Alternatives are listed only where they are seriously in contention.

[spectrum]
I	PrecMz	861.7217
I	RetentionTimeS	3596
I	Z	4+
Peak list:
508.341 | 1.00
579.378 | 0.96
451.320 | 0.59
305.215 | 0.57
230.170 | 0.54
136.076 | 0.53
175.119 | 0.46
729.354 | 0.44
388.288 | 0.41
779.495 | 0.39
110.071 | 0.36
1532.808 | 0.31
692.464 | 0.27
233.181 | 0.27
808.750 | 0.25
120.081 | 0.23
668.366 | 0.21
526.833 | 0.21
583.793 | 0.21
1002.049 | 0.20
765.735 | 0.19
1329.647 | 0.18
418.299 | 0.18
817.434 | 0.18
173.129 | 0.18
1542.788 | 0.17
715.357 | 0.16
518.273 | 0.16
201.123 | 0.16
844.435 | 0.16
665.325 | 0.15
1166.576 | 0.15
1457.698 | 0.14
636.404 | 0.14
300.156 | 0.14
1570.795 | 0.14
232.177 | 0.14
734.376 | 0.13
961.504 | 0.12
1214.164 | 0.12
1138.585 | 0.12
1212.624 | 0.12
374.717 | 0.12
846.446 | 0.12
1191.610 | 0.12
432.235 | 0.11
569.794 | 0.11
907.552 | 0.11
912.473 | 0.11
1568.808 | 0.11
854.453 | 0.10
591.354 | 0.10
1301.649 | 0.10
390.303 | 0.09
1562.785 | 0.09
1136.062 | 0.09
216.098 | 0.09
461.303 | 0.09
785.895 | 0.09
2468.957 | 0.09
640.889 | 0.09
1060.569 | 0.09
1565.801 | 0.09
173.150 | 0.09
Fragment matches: {"imm. Y": 136.076, "internal SL-CO": 173.129, "internal SL": 201.123, "internal QS": 216.098, "tag ion": 305.215, "b(4)^2": 374.717, "y(1)": 451.320, "y(2)": 508.341, "b(7)^2": 518.273, "y(3)": 579.378, "b(8)^2": 583.793, "b(9)^2": 665.325, "b(12)^3": 668.366, "y(4)": 692.464, "b(10)^2": 729.354, "b(14)^3": 765.735, "y(5)": 779.495, "b(11)^2": 785.895, "b(15)^3": 808.750, "b(16)^3": 846.446, "internal K(+304.21)YEE": 854.453, "y(6)": 907.552, "b(12)^2": 1002.049, "a(8)": 1138.585, "b(8)": 1166.576, "b(15)^2": 1212.624, "a(9)": 1301.649, "b(9)": 1329.647, "b(10)": 1457.698, "a(11)": 1542.788, "b(11)": 1570.795}
Proposed sequence: (+304.21)-SRAEAESMYQIK(+304.21)YEELQSLAGK(+304.21)
Reliability: near certain, 99%
Also possible: none found
Calculated mass: 3442.8588 Da; Mass error: -0.3 ppm; Intensity explained: 59%; Bonds covered: 15 of 21; Source protein: Keratin, type II cytoskeletal 8 (KRT8, P05787); Location: 274-295; Taxon: Homo sapiens

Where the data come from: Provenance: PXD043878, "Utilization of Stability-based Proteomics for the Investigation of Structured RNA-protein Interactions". Derived from Homo sapiens. The protease used was trypsin. Data were collected with HCD fragmentation on Orbitrap Exploris 480.